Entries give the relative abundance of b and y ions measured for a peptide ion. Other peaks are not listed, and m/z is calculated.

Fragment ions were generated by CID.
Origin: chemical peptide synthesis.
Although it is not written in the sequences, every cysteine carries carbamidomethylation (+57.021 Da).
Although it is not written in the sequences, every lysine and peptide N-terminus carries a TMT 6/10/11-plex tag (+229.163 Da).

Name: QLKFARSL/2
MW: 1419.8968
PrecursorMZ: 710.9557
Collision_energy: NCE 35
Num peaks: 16
358.2288 319 b1
375.2350 72 y3
446.2722 82 y4
471.3128 134 b2
475.8029 41 y6 2+
488.3232 175 b4 2+
523.8418 165 b5 2+
532.3449 155 y7 2+
593.3406 679 y5
601.8923 999 b6 2+
645.4083 917 b7 2+
828.5707 247 b3
950.5984 247 y6
975.6392 124 b4
1046.6763 175 b5
1063.6825 433 y7

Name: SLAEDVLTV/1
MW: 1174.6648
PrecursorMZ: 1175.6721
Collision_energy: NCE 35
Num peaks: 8
430.2863 60 b2
501.3234 50 b3
630.3660 130 b4
745.3929 929 b5
746.3931 40 y7
844.4614 819 b6
957.5454 999 b7
1058.5931 579 b8